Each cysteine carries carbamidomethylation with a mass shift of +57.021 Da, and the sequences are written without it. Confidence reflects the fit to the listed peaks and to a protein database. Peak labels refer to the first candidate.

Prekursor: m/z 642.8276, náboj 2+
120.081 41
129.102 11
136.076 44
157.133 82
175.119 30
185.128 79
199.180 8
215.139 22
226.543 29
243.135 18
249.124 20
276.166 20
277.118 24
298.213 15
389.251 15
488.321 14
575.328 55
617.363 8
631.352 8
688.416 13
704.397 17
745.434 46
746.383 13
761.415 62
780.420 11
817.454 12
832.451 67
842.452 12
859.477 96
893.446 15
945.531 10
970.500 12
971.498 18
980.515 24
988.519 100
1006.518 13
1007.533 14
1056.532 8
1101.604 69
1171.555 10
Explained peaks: y1+ +R at 175.12 | y2+ +T at 276.17 | y3+ +L at 389.25 | y6+ +EVY at 780.42 | y8+ +FE at 1056.53 | y9+ +D at 1171.56 | F immonium at 120.08 | Y immonium at 136.08
Best hit: IDFEEVYLTR, probability 90%
Chemical formula: C59H89N13O19
Mass error: +0.7 ppm
Bond coverage: 6 of 9
Protein match: ABC-type dipeptide/oligopeptide/nickel transport system, permease component (Ferpe_1839, H9UEE7)
Species: Fervidobacterium pennivorans
Measured neutral mass: 1283.641 Da
Peptide ends: one end was not made by the enzyme
Order not shown by the fragments: F3-E4, E5-Y7

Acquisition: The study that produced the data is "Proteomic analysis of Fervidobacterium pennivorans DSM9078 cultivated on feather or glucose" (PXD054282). Sample source (organism): Fervidobacterium pennivorans DSM 9078. Conditions of this sample: strain: DSM 9078; genome: CP003260. Peptides were generated by digestion with trypsin. Measurements were performed with Orbitrap Exploris 480 as the instrument.